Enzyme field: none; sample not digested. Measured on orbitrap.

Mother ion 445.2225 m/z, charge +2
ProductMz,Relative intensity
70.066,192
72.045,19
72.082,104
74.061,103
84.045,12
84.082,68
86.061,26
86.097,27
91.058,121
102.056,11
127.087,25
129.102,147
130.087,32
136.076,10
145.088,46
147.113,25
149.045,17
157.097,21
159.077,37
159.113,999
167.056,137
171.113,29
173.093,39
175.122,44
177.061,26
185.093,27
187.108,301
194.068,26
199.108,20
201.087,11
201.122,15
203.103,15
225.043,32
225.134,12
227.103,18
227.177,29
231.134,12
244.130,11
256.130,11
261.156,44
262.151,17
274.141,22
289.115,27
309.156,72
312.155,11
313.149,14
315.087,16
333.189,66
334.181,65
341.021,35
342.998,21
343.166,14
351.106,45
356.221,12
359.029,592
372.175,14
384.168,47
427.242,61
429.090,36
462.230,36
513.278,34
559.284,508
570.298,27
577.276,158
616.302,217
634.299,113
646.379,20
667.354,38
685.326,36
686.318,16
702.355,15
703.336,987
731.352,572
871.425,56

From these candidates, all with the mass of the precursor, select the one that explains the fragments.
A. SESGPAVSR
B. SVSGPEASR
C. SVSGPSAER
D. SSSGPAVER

Best fit: B
How many b and y ions match? 2 for A, 9 for B, 7 for C and 1 for D.

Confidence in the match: confident, 99%
Annotated peaks:
70.066 → Imm-P
72.082 → Imm-V
84.045 → Imm-E-H2O
102.056 → Imm-E
159.077 → AS internal
159.113 → a2
173.093 → EA-CO internal
175.122 → y1
187.108 → b2
199.108 → PE-CO internal
201.087 → EA internal
227.103 → PE internal
244.130 → VSG internal
256.130 → b3-H2O
262.151 → y2
274.141 → b3
313.149 → b4-H2O
333.189 → y3
343.166 → y7-H2O++
462.230 → y4
559.284 → y5
616.302 → y6
685.326 → y7-H2O
686.318 → y7-NH3
703.336 → y7